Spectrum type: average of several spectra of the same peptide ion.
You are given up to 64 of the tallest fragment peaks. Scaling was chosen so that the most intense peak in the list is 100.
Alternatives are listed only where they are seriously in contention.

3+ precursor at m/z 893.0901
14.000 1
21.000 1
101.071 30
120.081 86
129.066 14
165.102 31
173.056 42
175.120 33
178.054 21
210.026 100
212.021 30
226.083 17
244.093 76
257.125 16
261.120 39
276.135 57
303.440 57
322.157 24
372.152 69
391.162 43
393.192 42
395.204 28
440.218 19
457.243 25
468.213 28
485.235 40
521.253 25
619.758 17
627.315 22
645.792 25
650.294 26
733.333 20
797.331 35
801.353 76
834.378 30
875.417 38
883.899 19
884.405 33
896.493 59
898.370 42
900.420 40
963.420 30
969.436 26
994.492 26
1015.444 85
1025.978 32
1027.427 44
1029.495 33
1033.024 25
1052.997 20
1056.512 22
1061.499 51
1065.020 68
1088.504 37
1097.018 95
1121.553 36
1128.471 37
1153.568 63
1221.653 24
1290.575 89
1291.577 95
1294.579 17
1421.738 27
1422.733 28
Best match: DGAQLAALRPEVAEQTETM[Oxidation]EQAM[Oxidation]R
Chance of being right: 99%
Close rivals: none
PTMs: oxidation on M19 and oxidation on M23
Elemental formula: C108H181N33O42S2
Protein match: UDP-N-acetylmuramoylalanine--D-glutamate ligase (murD, P14900)
Protein's organism: Escherichia coli
Order taken from the database: D1-G2, P10-V12, A13-E14
What each peak is: 1097.018 [y19(2+)] | 244.093 [b3] | 372.152 [b4] | 1065.020 [y19-64(2+)] | 1153.568 [y20(2+)] | 896.493 [b9] | 1061.499 [y18(2+)] | 1027.427 [y8] | 898.370 [y7] | 173.056 [b2] | 393.192 [y3] | 485.235 [b5] | 1128.471 [y9] | 1088.504 [y19-17(2+)] | 1121.553 [y20-64(2+)] | 797.331 [y6] | 1029.495 [y18-64(2+)] | 175.120 [y1] | 1025.978 [y17(2+)] | 834.378 [y7-64] | 101.071 [imm. Q] | 963.420 [y8-64] | 1422.733 [b14+i] | 468.213 [b5-17] | 1421.738 [b14] | 650.294 [y5] | 969.436 [y16(2+)] | 457.243 [a5] | 521.253 [y4] | 322.157 [y2] | 1221.653 [b12] | 627.315 [b7] | 1052.997 [y18-17(2+)] | 733.333 [y6-64] | 226.083 [b3-18] | 619.758 [y10-18(2+)] | 257.125 [int(GAQ)] | 129.066 [int(GA)]

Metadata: The sample was sourced from Escherichia coli. Fragmentation type: HCD.